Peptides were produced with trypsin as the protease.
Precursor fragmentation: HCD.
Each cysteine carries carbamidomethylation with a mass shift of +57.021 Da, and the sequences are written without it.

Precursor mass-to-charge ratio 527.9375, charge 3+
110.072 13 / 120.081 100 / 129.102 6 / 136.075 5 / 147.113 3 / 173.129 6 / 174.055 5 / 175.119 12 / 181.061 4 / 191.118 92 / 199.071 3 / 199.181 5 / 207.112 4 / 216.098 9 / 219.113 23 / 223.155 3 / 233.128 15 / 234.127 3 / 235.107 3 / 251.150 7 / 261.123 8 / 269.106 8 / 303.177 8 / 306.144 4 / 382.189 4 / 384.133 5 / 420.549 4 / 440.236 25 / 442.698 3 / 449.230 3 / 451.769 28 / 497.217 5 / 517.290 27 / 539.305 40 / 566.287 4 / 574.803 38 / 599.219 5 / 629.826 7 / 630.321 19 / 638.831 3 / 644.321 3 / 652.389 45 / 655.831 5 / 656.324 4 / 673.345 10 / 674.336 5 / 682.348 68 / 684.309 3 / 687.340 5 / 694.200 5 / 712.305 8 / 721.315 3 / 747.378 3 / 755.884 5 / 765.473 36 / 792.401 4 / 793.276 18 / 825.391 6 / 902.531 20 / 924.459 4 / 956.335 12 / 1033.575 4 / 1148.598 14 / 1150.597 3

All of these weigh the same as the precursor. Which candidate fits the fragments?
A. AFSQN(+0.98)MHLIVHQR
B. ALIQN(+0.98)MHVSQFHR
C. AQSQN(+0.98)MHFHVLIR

Select A (AFSQN(+0.98)MHLIVHQR).

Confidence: high
Peak annotations: 120.081 [immonium F], 191.118 [a2], 682.348 [y11²⁺], 652.389 [y5], 539.305 [y4], 574.803 [y9²⁺], 765.473 [y6], 451.769 [y7²⁺], 517.290 [y8²⁺], 440.236 [y3], 219.113 [b2], 902.531 [y7], 630.321 [y10-NH3²⁺], 1148.598 [y9], 110.072 [immonium H], 175.119 [y1], 673.345 [y11-H2O²⁺], 216.098 [internal SQ], 303.177 [y2], 269.106 [internal MH], 251.150 [internal HL], 755.884 [y12²⁺], 497.217 [internal N(+0.98)MHL], 384.133 [internal N(+0.98)MH], 382.189 [internal MHL], 566.287 [y9-NH3²⁺], 1033.575 [y8], 207.112 [internal FS-CO], 306.144 [b3], 638.831 [y10²⁺], 235.107 [internal FS], 223.155 [internal HL-CO]